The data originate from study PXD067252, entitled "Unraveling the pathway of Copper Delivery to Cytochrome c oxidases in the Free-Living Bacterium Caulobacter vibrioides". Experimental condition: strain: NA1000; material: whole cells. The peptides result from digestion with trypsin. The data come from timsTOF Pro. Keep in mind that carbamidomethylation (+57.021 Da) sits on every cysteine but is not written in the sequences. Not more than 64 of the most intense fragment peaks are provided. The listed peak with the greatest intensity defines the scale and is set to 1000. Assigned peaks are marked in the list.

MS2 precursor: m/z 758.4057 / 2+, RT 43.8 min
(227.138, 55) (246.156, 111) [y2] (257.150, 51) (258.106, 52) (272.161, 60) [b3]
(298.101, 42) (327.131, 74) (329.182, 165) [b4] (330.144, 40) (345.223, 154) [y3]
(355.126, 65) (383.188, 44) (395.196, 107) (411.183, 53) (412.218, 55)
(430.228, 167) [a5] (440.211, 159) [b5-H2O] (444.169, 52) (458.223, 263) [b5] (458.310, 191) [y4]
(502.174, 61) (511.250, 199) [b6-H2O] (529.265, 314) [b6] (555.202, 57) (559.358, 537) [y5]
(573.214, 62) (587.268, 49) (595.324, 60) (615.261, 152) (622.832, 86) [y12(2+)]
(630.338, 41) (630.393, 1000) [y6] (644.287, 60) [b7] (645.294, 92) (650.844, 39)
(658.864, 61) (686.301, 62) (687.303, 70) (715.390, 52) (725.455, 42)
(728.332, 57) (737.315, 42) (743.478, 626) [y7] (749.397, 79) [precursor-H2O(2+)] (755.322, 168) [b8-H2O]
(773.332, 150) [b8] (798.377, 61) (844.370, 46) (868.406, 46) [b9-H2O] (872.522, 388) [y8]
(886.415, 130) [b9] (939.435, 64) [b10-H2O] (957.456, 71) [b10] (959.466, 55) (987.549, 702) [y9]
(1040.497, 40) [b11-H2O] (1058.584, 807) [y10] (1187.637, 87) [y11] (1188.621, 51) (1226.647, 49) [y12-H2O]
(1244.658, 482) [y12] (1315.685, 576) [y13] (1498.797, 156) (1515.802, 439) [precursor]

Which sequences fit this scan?
SLAGEADELATLVAR
Assignment confidence: very strong, 99%

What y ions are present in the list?
y2, y3, y4, y5, y6, y7, y8, y9, y10, y11, y12 and y13.

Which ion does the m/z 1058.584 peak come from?
m/z 1058.584 is due to y10, that is, the last 10 residues (ADELATLVAR), charge 1+.

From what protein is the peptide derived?
Methyl-accepting chemotaxis protein (CCNA_03247, A0A0H3CEE6), residues 573 to 587.

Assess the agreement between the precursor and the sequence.
The calculated value is m/z 758.4043, and the resulting error is +1.9 ppm.